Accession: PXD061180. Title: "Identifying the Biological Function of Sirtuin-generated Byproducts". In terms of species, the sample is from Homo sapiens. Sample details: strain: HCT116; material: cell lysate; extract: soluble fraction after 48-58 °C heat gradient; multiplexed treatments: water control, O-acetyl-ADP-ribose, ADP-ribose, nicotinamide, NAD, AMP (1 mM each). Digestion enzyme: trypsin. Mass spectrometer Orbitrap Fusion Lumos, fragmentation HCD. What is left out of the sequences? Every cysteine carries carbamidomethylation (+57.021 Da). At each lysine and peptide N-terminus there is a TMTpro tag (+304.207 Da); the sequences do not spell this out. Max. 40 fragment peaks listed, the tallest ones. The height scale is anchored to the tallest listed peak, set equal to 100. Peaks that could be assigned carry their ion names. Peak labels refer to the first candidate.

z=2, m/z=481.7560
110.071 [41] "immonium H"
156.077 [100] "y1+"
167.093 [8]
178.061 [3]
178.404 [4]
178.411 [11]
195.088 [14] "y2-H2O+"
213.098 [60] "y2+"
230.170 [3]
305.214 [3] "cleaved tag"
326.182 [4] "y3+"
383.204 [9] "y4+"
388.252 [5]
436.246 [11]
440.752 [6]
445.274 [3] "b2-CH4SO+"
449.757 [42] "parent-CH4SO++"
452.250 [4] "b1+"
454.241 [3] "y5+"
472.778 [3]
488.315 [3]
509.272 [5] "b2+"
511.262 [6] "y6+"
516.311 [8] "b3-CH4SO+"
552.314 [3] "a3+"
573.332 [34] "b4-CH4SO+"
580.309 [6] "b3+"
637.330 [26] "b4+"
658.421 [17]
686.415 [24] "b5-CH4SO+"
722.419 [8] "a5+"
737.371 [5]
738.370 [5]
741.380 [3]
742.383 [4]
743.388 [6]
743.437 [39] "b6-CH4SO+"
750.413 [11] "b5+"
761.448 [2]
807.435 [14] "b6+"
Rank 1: M(+15.99)GAGLGH, 99%
Mods: oxidation on M1
Monoisotopic mass: 961.4976 Da
Precursor mass error: -0.1 ppm
Share of listed intensity explained: 83%
Bond coverage: 6 of 6
Protein: Heterogeneous nuclear ribonucleoprotein M (HNRNPM, P52272)
Location: 419-425
Residues whose order the peaks leave open: none